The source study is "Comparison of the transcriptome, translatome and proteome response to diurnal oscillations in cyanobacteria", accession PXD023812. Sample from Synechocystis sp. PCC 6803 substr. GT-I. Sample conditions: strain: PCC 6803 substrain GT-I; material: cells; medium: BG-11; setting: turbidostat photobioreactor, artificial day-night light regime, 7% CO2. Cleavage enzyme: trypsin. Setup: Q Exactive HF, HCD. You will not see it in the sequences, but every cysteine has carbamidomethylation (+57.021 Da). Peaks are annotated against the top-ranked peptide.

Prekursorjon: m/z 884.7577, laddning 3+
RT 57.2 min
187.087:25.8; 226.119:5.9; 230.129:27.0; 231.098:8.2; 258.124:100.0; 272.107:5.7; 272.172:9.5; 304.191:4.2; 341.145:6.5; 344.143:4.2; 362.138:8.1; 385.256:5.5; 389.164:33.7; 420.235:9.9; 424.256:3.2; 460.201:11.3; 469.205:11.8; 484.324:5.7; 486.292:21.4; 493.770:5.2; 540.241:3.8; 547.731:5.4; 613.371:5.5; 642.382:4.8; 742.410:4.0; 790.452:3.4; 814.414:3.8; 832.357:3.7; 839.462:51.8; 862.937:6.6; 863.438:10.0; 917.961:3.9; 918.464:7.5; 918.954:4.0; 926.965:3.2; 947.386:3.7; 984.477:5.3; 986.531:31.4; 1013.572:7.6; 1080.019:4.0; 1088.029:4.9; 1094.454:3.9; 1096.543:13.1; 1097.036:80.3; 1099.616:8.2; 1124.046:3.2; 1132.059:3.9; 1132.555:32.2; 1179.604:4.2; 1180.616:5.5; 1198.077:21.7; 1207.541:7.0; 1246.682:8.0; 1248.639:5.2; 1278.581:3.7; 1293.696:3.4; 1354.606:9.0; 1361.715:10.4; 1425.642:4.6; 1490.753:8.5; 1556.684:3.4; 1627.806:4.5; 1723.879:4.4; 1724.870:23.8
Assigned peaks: 226.119 is int(PQ); 230.129 is a2; 258.124 is b2; 272.172 is y2; 341.145 is int(PQD); 385.256 is y3; 389.164 is b3; 420.235 is y7(2+); 460.201 is b4; 469.205 is int(PQDQ); 484.324 is y4; 493.770 is y8(2+); 613.371 is y5; 742.410 is y6; 814.414 is y13(2+); 839.462 is y7; 862.937 is y14(2+); 863.438 is y14(2+) M+1; 917.961 is y15-18(2+); 918.464 is y15-18(2+) M+1; 926.965 is y15(2+); 984.477 is y16(2+); 986.531 is y8; 1088.029 is y18-18(2+); 1097.036 is y18(2+); 1099.616 is y9; 1124.046 is y19-17(2+); 1132.555 is y19(2+); 1198.077 is y20(2+); 1246.682 is y10; 1361.715 is y11; 1490.753 is y12; 1627.806 is y13; 1724.870 is y14
Interpretation: AWMAPQDQPHEN[Deamidated]FIFPEEVLPR, probability 99%
Modifications: deamidation on N12
Calculated monoisotopic mass: 2651.2479 Da
Mass error: +1.3 ppm
From protein: Photosystem II D2 protein (psbD, P09192)
Location: 327-348
Precursor neutral mass: 2651.251 Da
Order not shown by the fragments: A1-W2, P5-Q6, P21-R22